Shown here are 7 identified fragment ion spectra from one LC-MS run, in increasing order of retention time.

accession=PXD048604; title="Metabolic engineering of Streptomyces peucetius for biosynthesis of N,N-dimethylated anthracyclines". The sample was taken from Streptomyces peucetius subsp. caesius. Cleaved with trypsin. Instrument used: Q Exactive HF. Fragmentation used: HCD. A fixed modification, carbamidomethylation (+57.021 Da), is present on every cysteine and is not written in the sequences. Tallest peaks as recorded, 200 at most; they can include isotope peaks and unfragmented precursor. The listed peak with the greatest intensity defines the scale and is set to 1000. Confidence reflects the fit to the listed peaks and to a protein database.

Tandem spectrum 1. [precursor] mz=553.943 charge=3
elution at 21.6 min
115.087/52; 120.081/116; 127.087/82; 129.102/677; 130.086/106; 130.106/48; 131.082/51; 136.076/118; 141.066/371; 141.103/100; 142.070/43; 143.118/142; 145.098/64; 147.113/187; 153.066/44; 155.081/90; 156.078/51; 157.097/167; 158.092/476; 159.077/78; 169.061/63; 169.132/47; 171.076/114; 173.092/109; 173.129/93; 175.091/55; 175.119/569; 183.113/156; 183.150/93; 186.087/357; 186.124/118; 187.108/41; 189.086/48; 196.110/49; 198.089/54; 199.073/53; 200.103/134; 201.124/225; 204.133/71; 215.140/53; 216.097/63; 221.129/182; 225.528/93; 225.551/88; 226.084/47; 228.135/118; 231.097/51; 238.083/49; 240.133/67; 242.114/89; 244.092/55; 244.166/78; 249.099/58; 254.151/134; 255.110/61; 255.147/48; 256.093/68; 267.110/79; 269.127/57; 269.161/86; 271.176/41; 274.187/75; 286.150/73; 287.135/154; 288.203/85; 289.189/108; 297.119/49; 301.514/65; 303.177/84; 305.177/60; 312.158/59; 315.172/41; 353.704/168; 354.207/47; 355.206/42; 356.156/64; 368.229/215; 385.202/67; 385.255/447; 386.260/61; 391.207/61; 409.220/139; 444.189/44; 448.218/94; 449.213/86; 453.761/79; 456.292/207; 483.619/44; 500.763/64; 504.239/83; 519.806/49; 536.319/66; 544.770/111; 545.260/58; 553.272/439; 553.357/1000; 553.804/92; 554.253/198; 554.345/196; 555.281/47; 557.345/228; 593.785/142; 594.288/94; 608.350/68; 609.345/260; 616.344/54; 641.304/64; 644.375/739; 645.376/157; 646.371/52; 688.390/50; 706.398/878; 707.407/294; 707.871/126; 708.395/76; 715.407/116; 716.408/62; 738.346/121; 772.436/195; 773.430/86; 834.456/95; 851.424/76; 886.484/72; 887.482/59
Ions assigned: 158.092 a2+, 169.061 b2-NH3+, 175.119 y1+, 186.087 b2+, 198.089 internal-GAS-H2O, 216.097 internal-GAS, 255.110 b3-H2O+, 256.093 b3-NH3+, 269.127 internal-TAN-H2O, 271.176 y2-NH3+, 287.135 internal-TAN, 288.203 y2+, 356.156 b4-H2O+, 368.229 y3-NH3+, 385.255 y3+, 386.260 y3+ M+1, 456.292 y4+, 500.763 y10++, 557.345 y5+, 644.375 y6+, 645.376 y6+ M+1, 715.407 y7+, 716.408 y7+ M+1, 772.436 y8+, 886.484 y9+, 887.482 y9+ M+1
Rank 1: NASTANTNNGASTAPLR, 0.99

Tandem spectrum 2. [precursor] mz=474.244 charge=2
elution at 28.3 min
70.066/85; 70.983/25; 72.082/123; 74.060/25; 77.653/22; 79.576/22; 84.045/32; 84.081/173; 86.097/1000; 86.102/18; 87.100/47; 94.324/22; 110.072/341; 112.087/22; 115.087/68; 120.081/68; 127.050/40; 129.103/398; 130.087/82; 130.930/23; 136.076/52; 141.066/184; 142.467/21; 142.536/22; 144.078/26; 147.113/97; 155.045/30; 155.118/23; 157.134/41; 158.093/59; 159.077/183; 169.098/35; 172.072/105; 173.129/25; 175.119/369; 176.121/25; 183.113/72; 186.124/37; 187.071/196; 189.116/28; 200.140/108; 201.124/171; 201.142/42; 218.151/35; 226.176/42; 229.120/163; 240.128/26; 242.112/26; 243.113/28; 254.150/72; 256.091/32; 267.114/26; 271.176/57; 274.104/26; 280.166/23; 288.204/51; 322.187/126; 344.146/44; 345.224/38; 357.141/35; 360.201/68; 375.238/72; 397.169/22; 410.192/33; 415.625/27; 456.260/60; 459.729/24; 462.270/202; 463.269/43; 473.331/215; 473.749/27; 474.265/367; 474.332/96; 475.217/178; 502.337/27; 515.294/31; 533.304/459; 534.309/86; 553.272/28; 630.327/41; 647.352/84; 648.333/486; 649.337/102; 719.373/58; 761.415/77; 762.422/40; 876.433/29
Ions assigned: 86.097 imm L/I, 87.100 imm L/I M+1, 112.087 imm R-NH3, 158.093 y1-NH3+, 159.077 a2+, 173.129 internal-SL-CO, 175.119 y1+, 176.121 y1+ M+1, 183.113 internal-SL-H2O, 187.071 b2+, 201.124 internal-SL, 229.120 internal-DL, 256.091 internal-DAS-H2O, 271.176 y2-NH3+, 274.104 internal-DAS, 288.204 y2+, 344.146 internal-DLD, 375.238 y3+, 397.169 b4-H2O+, 462.270 y4+, 463.269 y4+ M+1, 515.294 y5-H2O+, 533.304 y5+, 534.309 y5+ M+1, 630.327 y6-H2O+, 648.333 y6+, 649.337 y6+ M+1, 761.415 y7+, 762.422 y7+ M+1, 876.433 y8+
Rank 1: ADLDASSLR, 0.99

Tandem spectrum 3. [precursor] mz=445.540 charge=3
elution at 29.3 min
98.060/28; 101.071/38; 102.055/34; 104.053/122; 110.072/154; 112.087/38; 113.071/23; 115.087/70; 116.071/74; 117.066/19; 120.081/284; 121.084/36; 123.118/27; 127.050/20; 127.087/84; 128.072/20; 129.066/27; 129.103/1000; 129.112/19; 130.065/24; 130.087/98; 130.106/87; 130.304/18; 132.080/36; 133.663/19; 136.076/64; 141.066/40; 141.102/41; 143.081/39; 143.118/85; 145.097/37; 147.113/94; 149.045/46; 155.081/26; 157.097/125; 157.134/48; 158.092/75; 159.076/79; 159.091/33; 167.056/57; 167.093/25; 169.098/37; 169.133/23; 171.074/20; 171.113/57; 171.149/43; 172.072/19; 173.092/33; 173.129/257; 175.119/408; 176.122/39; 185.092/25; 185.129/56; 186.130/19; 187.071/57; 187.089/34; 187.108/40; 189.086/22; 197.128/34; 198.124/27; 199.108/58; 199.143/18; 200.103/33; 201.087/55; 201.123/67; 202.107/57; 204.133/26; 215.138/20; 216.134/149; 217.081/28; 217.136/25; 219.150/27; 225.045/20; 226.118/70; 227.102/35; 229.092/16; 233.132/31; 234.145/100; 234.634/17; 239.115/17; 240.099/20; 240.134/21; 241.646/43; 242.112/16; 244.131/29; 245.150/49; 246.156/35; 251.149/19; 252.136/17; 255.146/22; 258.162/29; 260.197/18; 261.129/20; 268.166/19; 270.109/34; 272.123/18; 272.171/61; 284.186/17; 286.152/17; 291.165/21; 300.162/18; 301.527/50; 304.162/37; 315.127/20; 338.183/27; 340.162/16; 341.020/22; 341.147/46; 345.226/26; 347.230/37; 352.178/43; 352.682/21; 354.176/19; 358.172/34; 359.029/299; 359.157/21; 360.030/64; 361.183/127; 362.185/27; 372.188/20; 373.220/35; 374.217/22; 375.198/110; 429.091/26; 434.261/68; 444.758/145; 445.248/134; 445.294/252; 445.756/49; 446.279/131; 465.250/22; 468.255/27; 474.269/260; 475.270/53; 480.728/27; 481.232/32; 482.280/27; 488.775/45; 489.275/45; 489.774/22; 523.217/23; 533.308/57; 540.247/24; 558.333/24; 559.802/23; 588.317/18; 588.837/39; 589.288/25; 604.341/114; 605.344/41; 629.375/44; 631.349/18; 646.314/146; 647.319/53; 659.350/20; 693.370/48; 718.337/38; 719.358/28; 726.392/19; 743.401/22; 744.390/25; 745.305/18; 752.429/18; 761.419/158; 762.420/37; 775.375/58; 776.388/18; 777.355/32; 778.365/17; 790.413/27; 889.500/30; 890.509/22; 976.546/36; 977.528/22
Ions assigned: 101.071 imm Q, 102.055 imm E, 104.053 imm M, 112.087 imm R-NH3, 129.112 imm R, 158.092 y1-NH3+, 159.076 a2+, 175.119 y1+, 176.122 y1+ M+1, 187.071 b2+, 270.109 b3-H2O+, 286.152 y2-H2O+, 304.162 y2+, 341.147 b4-H2O+, 358.172 y3-NH3+, 359.157 b4+, 375.198 y3+, 474.269 y4+, 475.270 y4+ M+1, 540.247 b6-H2O+, 589.288 y5+, 646.314 y6+, 647.319 y6+ M+1, 777.355 y7+
Rank 1: DATAQAMGDVAER, 0.99
Probably co-isolated: GVSLSKGGNVSLSK (3+), giving 147.113 y1+, 157.097 b2+, 234.145 y2+, 244.131 b3+, 347.230 y3+, 434.261 y4+, 761.419 y8+, 976.546 y10+

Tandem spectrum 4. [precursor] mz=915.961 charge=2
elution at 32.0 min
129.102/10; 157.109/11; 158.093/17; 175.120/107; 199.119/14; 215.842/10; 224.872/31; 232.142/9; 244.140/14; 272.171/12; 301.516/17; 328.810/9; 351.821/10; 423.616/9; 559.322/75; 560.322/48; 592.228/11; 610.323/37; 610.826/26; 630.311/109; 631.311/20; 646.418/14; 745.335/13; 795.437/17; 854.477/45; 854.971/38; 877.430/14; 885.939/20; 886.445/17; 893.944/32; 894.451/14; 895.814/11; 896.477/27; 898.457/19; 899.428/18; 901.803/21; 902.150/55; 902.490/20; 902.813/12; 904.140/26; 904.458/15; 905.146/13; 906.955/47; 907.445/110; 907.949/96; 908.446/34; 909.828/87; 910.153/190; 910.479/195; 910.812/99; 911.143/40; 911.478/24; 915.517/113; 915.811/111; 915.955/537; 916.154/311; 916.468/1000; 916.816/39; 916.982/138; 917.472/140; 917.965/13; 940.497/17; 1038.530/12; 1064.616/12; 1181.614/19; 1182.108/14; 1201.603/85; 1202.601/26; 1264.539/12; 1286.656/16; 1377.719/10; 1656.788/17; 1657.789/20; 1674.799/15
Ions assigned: 157.109 y1-H2O+, 158.093 y1-NH3+, 175.120 y1+, 244.140 b2+, 630.311 y5+, 631.311 y5+ M+1, 745.335 y6+, 906.955 prec-H2O++, 907.445 prec-NH3++, 907.949 prec-NH3++ M+1, 908.446 prec-NH3++ M+2, 915.955 prec++, 940.497 b9-NH3+, 1201.603 b11+, 1202.601 b11+ M+1, 1264.539 y11+, 1656.788 b15+, 1657.789 y15-NH3+, 1674.799 y15+
Rank 1: RSPLLSTTTEDGFNHR, 0.90

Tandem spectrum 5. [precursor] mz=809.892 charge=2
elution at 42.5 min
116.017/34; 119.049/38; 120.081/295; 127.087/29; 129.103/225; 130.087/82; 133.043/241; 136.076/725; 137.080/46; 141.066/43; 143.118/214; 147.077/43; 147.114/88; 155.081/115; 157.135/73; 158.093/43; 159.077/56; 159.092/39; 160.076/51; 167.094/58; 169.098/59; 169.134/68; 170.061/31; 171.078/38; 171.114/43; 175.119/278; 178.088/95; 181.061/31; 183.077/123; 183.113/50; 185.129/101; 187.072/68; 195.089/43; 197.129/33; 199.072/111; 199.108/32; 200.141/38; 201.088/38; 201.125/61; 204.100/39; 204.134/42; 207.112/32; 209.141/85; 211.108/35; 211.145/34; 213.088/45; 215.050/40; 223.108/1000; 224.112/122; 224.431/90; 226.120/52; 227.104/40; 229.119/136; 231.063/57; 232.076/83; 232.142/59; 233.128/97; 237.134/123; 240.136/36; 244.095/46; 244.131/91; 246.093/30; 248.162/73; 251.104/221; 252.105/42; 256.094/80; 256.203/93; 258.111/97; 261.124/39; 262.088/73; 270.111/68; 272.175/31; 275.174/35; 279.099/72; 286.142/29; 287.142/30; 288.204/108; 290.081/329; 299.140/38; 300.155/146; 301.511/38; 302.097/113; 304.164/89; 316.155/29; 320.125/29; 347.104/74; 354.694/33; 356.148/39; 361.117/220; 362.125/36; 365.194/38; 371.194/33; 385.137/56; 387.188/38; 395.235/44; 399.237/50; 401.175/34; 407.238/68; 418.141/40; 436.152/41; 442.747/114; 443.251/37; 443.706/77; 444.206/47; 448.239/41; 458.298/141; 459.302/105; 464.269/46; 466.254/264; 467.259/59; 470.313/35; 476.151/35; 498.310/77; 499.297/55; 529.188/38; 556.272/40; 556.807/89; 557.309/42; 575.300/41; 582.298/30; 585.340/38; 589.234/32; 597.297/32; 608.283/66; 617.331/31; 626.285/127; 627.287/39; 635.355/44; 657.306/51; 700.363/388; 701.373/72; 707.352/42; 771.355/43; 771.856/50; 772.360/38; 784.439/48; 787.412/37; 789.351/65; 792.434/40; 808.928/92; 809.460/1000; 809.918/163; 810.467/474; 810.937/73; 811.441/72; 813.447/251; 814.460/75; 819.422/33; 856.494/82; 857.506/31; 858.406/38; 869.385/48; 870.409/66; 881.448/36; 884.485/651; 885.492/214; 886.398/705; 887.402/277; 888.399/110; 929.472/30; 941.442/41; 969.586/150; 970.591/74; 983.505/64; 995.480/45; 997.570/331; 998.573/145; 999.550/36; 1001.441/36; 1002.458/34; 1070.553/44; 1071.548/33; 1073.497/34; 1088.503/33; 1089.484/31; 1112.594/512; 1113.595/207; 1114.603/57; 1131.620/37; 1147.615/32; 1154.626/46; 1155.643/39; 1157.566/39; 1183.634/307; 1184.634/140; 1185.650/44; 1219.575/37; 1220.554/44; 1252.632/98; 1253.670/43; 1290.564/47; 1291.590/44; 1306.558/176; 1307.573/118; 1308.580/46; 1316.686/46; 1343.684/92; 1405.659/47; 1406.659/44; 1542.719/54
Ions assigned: 133.043 imm C(cam), 147.077 y2+, 258.111 y3-H2O+, 300.155 internal-DLA, 347.104 internal-DAC, 361.117 internal-ACE, 371.194 internal-ALDA, 387.188 internal-SDLA, 399.237 b3+, 418.141 y4-H2O+, 436.152 y4+, 442.747 b8++, 443.251 b8++ M+1, 470.313 a4+, 498.310 b4+, 499.297 b9++, 556.807 b10++, 557.309 b10++ M+1, 585.340 b5+, 700.363 b6+, 813.447 b7+, 856.494 a8+, 884.485 b8+, 885.492 b8+ M+1, 997.570 b9+, 998.573 b9+ M+1, 1112.594 b10+, 1113.595 b10+ M+1, 1114.603 b10+ M+2, 1155.643 a11+, 1183.634 b11+, 1184.634 b11+ M+1, 1220.554 y12+, 1343.684 b12+
Rank 1: LREVSDLALDACEAG, 0.99
Probably co-isolated: SYYDQGAVHVSFADPYCPHGR (3+), giving 175.119 y1+, 232.142 y2+, 251.104 b2+, 466.254 y4+, 626.285 y5+, 789.351 y6+, 886.398 y7+

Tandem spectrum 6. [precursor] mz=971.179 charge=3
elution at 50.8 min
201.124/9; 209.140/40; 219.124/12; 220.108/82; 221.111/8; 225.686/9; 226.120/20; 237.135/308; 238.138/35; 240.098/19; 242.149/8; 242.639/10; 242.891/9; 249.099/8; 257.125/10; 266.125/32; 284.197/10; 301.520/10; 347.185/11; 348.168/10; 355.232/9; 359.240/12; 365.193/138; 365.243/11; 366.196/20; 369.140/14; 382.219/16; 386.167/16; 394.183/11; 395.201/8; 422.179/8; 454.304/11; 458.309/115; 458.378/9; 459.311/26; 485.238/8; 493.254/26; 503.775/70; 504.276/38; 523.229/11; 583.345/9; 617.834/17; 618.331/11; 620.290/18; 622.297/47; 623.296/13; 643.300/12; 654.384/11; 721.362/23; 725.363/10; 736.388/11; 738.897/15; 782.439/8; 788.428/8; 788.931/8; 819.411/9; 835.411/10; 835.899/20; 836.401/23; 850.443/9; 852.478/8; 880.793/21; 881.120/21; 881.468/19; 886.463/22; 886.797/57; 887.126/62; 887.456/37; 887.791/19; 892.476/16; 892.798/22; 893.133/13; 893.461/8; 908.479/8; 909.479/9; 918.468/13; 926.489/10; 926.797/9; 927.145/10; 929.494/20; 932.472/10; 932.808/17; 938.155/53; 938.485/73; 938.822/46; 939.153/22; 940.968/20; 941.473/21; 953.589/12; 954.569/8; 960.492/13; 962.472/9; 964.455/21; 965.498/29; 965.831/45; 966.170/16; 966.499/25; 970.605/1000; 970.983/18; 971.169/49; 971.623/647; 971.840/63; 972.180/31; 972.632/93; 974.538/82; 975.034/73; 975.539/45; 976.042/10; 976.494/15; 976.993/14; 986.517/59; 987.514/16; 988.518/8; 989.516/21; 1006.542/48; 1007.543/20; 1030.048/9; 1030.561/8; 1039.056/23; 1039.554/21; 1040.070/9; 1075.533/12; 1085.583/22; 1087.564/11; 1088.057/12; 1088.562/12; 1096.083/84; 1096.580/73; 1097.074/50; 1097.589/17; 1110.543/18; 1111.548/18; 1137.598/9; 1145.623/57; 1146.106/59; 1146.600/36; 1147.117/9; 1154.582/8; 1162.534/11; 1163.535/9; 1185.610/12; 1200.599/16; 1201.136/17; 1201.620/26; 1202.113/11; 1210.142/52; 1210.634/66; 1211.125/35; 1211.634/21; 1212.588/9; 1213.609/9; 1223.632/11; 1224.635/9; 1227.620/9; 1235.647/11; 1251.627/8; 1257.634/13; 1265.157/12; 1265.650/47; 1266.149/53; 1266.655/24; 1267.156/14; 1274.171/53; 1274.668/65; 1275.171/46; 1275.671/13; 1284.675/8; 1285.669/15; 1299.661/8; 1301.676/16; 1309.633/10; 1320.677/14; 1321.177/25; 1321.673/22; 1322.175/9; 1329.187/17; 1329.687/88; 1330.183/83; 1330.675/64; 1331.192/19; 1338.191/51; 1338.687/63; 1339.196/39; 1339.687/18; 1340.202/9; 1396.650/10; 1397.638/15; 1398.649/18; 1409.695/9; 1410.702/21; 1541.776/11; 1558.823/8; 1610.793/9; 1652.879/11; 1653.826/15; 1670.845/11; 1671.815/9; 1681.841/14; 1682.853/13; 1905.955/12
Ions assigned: 209.140 a2+, 219.124 b2-H2O+, 237.135 b2+, 238.138 b2+ M+1, 257.125 internal-QQ, 266.125 internal-HQ, 284.197 internal-VIA, 347.185 b3-H2O+, 348.168 b3-NH3+, 359.240 y3+, 365.193 b3+, 366.196 b3+ M+1, 386.167 internal-QQE, 394.183 internal-HQQ, 458.309 y4+, 459.311 y4+ M+1, 485.238 internal-QQEV, 493.254 b4+, 503.775 y8++, 504.276 y8++ M+1, 523.229 internal-HQQE, 617.834 y10++, 618.331 y10++ M+1, 622.297 b5+, 623.296 b5+ M+1, 721.362 b6+, 736.388 y6+, 738.897 y12++, 788.428 y13++, 788.931 y13++ M+1, 835.411 b7+, 852.478 y14++, 938.155 y23+++, 938.485 y23+++ M+1, 938.822 y23+++ M+2, 939.153 y23+++ M+3, 964.455 b8+, 965.498 prec-NH3+++, 965.831 prec-NH3+++ M+1, 966.170 prec-NH3+++ M+2, 966.499 prec-NH3+++ M+3, 974.538 y16++, 975.034 y16++ M+1, 975.539 y16++ M+2, 976.042 y16++ M+3, 989.516 y8-NH3+, 1006.542 y8+, 1007.543 y8+ M+1, 1030.048 y17-H2O++, 1039.056 y17++, 1039.554 y17++ M+1, 1087.564 y18-NH3++, 1088.057 y18-NH3++ M+1, 1088.562 y18-NH3++ M+2, 1096.083 y18++, 1096.580 y18++ M+1, 1097.074 y18++ M+2, 1145.623 y19++, 1201.136 y20-H2O++, 1201.620 y20-NH3++, 1202.113 y20-NH3++ M+1, 1210.142 y20++, 1210.634 y20++ M+1, 1211.125 y20++ M+2, 1211.634 y20++ M+3, 1227.620 b20++, 1265.157 y21-H2O++, 1265.650 y21-NH3++, 1266.149 y21-NH3++ M+1, 1266.655 y21-NH3++ M+2, 1267.156 y21-NH3++ M+3, 1274.171 y21++, 1274.668 y21++ M+1, 1275.171 y21++ M+2, 1275.671 y21++ M+3, 1329.187 y22-H2O++, 1329.687 y22-NH3++, 1330.183 y22-NH3++ M+1, 1330.675 y22-NH3++ M+2, 1338.191 y22++, 1338.687 y22++ M+1, 1339.196 y22++ M+2, 1339.687 y22++ M+3, 1558.823 y13-NH3+, 1905.955 b16+
Rank 1: VHQQEVNEPFKVLELDNRYDVIAR, 0.99

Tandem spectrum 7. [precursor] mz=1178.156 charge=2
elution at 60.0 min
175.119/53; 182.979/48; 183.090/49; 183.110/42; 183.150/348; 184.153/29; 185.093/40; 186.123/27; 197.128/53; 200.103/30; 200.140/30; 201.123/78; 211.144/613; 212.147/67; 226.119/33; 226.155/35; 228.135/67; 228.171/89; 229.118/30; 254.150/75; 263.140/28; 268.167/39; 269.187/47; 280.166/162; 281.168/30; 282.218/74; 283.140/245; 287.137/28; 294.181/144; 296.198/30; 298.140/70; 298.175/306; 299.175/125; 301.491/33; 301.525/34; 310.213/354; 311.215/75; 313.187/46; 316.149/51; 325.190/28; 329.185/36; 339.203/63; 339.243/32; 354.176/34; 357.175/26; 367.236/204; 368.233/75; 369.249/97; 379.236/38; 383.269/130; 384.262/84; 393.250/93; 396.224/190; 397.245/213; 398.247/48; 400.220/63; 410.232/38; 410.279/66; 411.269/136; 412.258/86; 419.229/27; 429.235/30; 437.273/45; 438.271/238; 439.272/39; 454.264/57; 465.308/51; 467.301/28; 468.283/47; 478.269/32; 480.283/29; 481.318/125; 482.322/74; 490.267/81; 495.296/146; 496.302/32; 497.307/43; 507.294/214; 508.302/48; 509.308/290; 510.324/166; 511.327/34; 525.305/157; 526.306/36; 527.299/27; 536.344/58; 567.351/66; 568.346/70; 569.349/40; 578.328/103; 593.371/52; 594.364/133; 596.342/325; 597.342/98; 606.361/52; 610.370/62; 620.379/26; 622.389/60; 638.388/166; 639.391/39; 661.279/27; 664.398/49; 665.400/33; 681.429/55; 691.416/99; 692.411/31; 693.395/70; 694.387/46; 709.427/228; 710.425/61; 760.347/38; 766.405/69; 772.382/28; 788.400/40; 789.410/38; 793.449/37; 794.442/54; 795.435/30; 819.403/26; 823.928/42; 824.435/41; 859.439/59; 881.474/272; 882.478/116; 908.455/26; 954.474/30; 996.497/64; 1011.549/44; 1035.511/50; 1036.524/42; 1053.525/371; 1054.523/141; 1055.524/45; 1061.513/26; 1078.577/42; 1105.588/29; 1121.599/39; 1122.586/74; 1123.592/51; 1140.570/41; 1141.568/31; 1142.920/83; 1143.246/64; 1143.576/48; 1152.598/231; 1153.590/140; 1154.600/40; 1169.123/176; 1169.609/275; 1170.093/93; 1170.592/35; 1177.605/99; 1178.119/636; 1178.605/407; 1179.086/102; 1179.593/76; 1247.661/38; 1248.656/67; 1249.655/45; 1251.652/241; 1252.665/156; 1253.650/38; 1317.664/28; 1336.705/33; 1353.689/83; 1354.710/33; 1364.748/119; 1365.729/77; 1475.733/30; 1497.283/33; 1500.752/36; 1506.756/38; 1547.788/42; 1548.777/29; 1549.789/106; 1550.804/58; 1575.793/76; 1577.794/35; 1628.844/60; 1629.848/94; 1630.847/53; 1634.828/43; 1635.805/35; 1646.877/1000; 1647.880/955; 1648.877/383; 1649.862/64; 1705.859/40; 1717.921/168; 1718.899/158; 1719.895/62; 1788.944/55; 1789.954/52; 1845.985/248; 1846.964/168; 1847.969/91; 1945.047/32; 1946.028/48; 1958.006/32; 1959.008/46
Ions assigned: 183.110 b2-H2O+, 183.150 internal-PL-CO, 184.153 internal-PL-CO M+1, 185.093 internal-SP, 200.103 internal-GAA, 201.123 b2+, 211.144 internal-PL, 212.147 internal-PL M+1, 226.119 internal-APG, 228.135 internal-VGA, 280.166 b3-H2O+, 281.168 b3-H2O+ M+1, 283.140 internal-PGQ, 294.181 y2+, 298.175 b3+, 299.175 internal-GQI, 310.213 internal-PLV, 311.215 internal-PLV M+1, 313.187 internal-VNV, 354.176 internal-APGQ, 367.236 internal-PLVG, 369.249 internal-IVVG, 393.250 y3+, 396.224 internal-PGQI, 397.245 internal-SPLV, 398.247 internal-SPLV M+1, 400.220 internal-SVNV, 438.271 internal-PLVGA, 439.272 internal-PLVGA M+1, 490.267 y4-NH3+, 495.296 internal-PGQIV, 496.302 internal-PGQIV M+1, 507.294 y4+, 508.302 y4+ M+1, 509.308 internal-PLVGAA, 510.324 b5+, 511.327 b5+ M+1, 567.351 b6+, 594.364 internal-PGQIVV, 606.361 y5+, 620.379 b7-H2O+, 638.388 b7+, 639.391 b7+ M+1, 681.429 a8+, 691.416 b8-H2O+, 693.395 y6+, 709.427 b8+, 710.425 b8+ M+1, 766.405 y15-H2O++, 794.442 y7+, 881.474 y8+, 882.478 y8+ M+1, 996.497 y9+, 1035.511 y10-H2O+, 1036.524 y10-H2O+ M+1, 1053.525 y10+, 1054.523 y10+ M+1, 1055.524 y10+ M+2, 1121.599 y23++, 1152.598 y11+, 1251.652 y12+, 1252.665 y12+ M+1, 1364.748 y13+, 1629.848 y16-NH3+, 1630.847 y16-NH3+ M+1, 1646.877 y16+, 1647.880 y16+ M+1, 1648.877 y16+ M+2, 1717.921 y17+, 1788.944 y18+, 1789.954 y18+ M+1, 1845.985 y19+, 1945.047 y20+, 1946.028 b21-NH3+
Rank 1: ISPLVGAAPGQIVVGDSTSVNVFK, 0.99